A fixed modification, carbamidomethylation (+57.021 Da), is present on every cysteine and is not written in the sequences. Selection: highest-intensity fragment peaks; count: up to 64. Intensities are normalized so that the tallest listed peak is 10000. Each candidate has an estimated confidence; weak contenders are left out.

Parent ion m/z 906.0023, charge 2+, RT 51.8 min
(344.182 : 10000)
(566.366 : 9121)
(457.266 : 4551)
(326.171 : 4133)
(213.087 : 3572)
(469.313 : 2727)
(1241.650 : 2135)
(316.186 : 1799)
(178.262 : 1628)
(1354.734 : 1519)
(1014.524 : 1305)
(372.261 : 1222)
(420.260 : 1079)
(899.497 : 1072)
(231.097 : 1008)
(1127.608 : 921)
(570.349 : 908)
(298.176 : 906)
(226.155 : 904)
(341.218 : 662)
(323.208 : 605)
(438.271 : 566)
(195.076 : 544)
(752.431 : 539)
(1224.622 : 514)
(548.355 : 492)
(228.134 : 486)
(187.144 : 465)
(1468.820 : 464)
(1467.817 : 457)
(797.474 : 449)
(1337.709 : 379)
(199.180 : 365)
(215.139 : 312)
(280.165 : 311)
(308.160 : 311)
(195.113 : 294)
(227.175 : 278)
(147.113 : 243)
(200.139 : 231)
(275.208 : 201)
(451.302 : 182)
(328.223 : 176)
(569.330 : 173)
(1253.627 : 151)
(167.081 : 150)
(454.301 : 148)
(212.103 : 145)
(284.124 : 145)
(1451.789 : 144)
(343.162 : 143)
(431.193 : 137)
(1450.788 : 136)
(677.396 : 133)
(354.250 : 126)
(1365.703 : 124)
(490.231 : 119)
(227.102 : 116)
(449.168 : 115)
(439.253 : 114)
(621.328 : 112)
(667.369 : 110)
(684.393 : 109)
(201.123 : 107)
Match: (ac)-STLLLNLDFGEPPPKK
Confidence: high, 99%
PTMs: acetylation on the N-terminus
Share of listed intensity explained: 91%
From protein: Interferon-stimulated 20 kDa exonuclease-like 2 (ISG20L2, Q9H9L3)
Location: 2-17
Organism: Homo sapiens
Residues whose order the peaks leave open: S1-T2, G10-E11
Peak annotations:
(344.182 : 10000) [b3]
(566.366 : 9121) [y5]
(457.266 : 4551) [b4]
(326.171 : 4133) [b3-H2O]
(213.087 : 3572) [b2-H2O]
(469.313 : 2727) [y4]
(1241.650 : 2135) [y11]
(316.186 : 1799) [a3]
(178.262 : 1628) [?]
(1354.734 : 1519) [y12]
(1014.524 : 1305) [y9]
(372.261 : 1222) [y3]
(420.260 : 1079) [internal PPPK]
(899.497 : 1072) [y8]
(231.097 : 1008) [b2]
(1127.608 : 921) [y10]
(570.349 : 908) [b5]
(298.176 : 906) [?]
(226.155 : 904) [internal PK]
(341.218 : 662) [internal LLN]
(323.208 : 605) [internal PPK]
(438.271 : 566) [?]
(195.076 : 544) [?]
(752.431 : 539) [y7]
(1224.622 : 514) [y11-NH3]
(548.355 : 492) [?]
(228.134 : 486) [internal LN]
(187.144 : 465) [internal TL-CO]
(1468.820 : 464) [y13 M+1]
(1467.817 : 457) [y13]
(797.474 : 449) [b7]
(1337.709 : 379) [y12-NH3]
(199.180 : 365) [internal LL-CO]
(215.139 : 312) [internal TL]
(280.165 : 311) [?]
(308.160 : 311) [?]
(195.113 : 294) [internal PP]
(227.175 : 278) [internal LL]
(147.113 : 243) [y1]
(200.139 : 231) [internal LN-CO]
(275.208 : 201) [y2]
(451.302 : 182) [y4-H2O]
(328.223 : 176) [internal TLL]
(569.330 : 173) [?]
(1253.627 : 151) [?]
(167.081 : 150) [?]
(454.301 : 148) [internal LLLN]
(212.103 : 145) [?]
(284.124 : 145) [internal GEP]
(1451.789 : 144) [y13-NH3 M+1]
(343.162 : 143) [internal NLD]
(431.193 : 137) [internal FGEP]
(1450.788 : 136) [y13-NH3]
(677.396 : 133) [y6-H2O]
(354.250 : 126) [y3-H2O]
(1365.703 : 124) [?]
(490.231 : 119) [internal NLDF]
(227.102 : 116) [internal EP]
(449.168 : 115) [internal DFGE]
(439.253 : 114) [b4-H2O]
(621.328 : 112) [y11++]
(667.369 : 110) [b6-NH3]
(684.393 : 109) [b6]
(201.123 : 107) [?]

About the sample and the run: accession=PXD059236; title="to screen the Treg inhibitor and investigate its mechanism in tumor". Material from Homo sapiens was analysed. Conditions of this sample: strain: HEK293T expressing RUNX1-Clu-Myc; genotype: overexpression of RUNX1-Clu-Myc; treatment: MG132 then Lanatoside C; dose: MG132 5 µM; time: MG132 1 h, then Lanatoside C 6 h. The enzyme used for digestion was trypsin. Instrument and fragmentation method: Orbitrap Fusion Lumos, HCD.